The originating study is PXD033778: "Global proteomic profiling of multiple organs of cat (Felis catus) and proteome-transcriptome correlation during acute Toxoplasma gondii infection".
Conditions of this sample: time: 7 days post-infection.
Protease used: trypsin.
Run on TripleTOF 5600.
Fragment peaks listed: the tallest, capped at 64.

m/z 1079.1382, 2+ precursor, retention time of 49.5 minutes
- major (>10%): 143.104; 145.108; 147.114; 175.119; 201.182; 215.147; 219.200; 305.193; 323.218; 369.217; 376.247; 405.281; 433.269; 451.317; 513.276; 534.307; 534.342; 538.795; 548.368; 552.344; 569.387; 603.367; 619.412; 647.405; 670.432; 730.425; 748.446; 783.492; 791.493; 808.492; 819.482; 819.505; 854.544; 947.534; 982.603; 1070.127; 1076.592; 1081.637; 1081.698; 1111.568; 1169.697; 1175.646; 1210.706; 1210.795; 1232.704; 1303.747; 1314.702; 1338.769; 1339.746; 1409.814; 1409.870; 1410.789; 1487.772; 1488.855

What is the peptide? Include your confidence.
(+304.21)-AGTLTAQEVGAALTPLLAR (secure)

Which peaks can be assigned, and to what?
175.12 (y1), 569.39 (y5), 670.43 (y6), 854.54 (y8), 982.60 (y10), 1210.71 (y12), 1338.77 (y13), 1409.81 (y14), 376.25 (b1), 433.27 (b2), 647.41 (b4), 748.45 (b5), 819.48 (b6), 947.53 (b7), 1076.59 (b8), 1175.65 (b9), 552.34 (y5-NH3), 405.28 (a2), 791.49 (a6), 1070.13 (precursor-H2O^2)